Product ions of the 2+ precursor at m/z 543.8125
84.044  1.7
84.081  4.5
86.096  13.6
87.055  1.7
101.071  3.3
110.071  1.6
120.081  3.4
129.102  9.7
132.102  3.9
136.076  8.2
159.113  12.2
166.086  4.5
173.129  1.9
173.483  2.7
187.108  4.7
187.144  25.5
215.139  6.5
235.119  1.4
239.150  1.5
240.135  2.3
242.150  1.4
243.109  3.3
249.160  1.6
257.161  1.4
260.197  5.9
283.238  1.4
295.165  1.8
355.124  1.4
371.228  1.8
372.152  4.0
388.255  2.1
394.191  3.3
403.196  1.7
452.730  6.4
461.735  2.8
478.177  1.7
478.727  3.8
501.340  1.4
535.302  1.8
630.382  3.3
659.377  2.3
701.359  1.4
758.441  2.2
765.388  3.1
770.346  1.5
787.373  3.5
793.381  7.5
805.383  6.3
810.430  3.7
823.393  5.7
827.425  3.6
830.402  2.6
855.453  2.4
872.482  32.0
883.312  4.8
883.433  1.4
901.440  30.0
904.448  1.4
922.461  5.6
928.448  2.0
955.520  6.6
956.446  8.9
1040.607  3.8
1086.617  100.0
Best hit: TINQEIQKI - 0.99
Modified residues: none; Molecular formula: C47H83N13O16; Calculated monoisotopic mass: 1085.6081 Da; Error: +2.2 ppm; Share of listed intensity explained: 56%; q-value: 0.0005
Fragment matches: 84.04 E-18 immonium; 84.08 K-17 immonium; 86.10 L/I immonium; 87.06 N immonium; 101.07 Q immonium; 132.10 y1; 187.14 a2; 215.14 b2; 260.20 y2; 371.23 y3-17; 372.15 int. NQE; 388.26 y3; 501.34 y4; 535.30 precursor-17^2; 630.38 y5; 758.44 y6; 827.43 b7; 855.45 y7-17; 872.48 y7; 955.52 b8; 1086.62 precursor

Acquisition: Sample: Homo sapiens. Conditions of this sample: run type: fraction series; strain: SK-N-MC expressing HLA-A*02:01; material: cells; health: Ewing sarcoma; treatment: untreated; extract: HLA class I peptides (bb7.2 immunoprecipitation); fraction: 8. Undigested sample; no protease applied. Instrument of acquisition: Orbitrap Fusion.